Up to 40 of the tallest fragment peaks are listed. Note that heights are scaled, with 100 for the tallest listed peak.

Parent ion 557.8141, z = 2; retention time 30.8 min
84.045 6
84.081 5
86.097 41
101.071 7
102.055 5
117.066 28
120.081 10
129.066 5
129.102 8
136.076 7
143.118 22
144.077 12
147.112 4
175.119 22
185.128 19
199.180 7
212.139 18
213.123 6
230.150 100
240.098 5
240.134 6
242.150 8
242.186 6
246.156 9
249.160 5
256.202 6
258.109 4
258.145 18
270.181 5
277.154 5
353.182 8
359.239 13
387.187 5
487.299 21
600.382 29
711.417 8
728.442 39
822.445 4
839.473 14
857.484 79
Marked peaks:
* 84.045 = Imm-E-H2O
* 86.097 = Imm-L/I
* 101.071 = Imm-Q
* 102.055 = Imm-E
* 117.066 = a(1)
* 175.119 = y(1)
* 185.128 = internal LA
* 230.150 = a(2)
* 240.098 = internal EQ-H2O
* 240.134 = b(2)-H2O
* 242.150 = internal QL
* 246.156 = y(2)
* 258.109 = internal EQ
* 258.145 = b(2)
* 359.239 = y(3)
* 387.187 = b(3)
* 487.299 = y(4)
* 600.382 = y(5)
* 711.417 = y(6)-NH3
* 728.442 = y(6)
* 839.473 = y(7)-H2O
* 857.484 = y(7)
First choice: (+57.02)-SLEQLQLAR - moderate
Neutral mass: 1113.614 Da

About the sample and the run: This one is from Mus musculus. Cartilage digested with hyaluronidase and collagenase, sequential 1 M NaCl then guanidine HCl extraction, SDS-PAGE and trypsin digestion; label-free LC-MS/MS on Q Exactive HF with open search for oxidative PTMs. The sample: strain: C57BL/6; material: knee joint cartilage; health: osteoarthritis (anterior cruciate ligament transection). Digested with trypsin. The instrument in this experiment was Q Exactive HF.